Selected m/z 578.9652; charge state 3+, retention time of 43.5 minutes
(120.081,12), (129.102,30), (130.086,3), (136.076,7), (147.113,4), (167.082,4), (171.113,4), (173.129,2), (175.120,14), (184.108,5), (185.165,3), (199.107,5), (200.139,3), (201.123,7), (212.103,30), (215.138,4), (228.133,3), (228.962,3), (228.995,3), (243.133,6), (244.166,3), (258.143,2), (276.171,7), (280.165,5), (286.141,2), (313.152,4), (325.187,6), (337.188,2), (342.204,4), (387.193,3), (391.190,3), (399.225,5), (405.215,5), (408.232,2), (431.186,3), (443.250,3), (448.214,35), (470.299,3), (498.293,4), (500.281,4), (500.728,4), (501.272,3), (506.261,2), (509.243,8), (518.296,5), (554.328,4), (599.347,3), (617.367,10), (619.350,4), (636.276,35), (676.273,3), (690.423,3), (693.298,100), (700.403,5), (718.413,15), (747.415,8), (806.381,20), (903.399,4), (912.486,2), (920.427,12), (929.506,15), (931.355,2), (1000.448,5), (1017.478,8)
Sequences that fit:
  FKELVTPNLGGMGSER (confidence 98%)
Modifications: none
Molecular formula: C75H123N21O24S
Calculated mass: 1733.8771 Da
Share of listed intensity explained: 80%
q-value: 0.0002
Neutral mass: 1733.874 Da
Ion assignments: 120.08 (immonium F), 171.11 (internal LG), 173.13 (internal VT-28), 175.12 (y1), 184.11 (internal PN-28), 199.11 (internal TP), 200.14 (internal NL-28), 201.12 (internal VT), 212.10 (internal PN), 215.14 (internal EL-28), 228.13 (internal NL), 243.13 (internal EL), 258.14 (internal KE), 276.17 (b2), 313.15 (internal TPN), 325.19 (internal PNL), 342.20 (internal ELV), 391.19 (y3), 405.22 (b3), 408.23 (b7^2), 431.19 (y4-17), 443.25 (internal ELVT), 448.21 (y4), 470.30 (internal KELV), 500.28 (b4-18), 500.73 (y10-17^2), 501.27 (b4-17), 509.24 (y10^2), 518.30 (b4), 617.37 (b5), 636.28 (y6), 676.27 (y7-17), 693.30 (y7), 700.40 (b6-18), 718.41 (b6), 806.38 (y8), 903.40 (y9-17), 912.49 (b8-17), 920.43 (y9), 929.51 (b8), 1000.45 (y10-17), 1017.48 (y10)

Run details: Digested with trypsin. Instrument: Orbitrap Exploris 480, HCD.